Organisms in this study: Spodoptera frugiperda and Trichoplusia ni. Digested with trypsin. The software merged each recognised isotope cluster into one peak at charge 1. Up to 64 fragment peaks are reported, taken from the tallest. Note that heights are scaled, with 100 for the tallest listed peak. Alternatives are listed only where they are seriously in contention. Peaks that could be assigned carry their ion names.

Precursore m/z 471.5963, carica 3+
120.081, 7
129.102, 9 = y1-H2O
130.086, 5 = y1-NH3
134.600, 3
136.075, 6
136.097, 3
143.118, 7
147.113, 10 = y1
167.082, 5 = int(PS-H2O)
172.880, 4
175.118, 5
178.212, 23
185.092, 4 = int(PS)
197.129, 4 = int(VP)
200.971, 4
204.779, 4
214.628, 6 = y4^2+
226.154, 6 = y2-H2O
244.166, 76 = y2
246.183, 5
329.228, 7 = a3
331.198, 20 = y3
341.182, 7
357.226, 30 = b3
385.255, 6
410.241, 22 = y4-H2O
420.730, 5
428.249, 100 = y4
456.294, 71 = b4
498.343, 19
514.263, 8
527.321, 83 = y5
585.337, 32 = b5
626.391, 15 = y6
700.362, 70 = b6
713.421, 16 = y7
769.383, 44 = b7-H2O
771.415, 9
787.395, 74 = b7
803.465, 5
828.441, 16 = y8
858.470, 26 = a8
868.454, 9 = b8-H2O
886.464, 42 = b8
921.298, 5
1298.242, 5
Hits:
  RSLVEDSVVPSPK, 99%
Modifications: none | Chemical formula: C61H105N17O21 | Backbone bonds with an ion: 10 of 12 | From protein: Mediator of DNA damage checkpoint protein 1 (LOC113503656, A0A7E5WL66) | Protein positions: 1006-1018 | Protein's organism: Trichoplusia ni | Observed mass: 1411.767 Da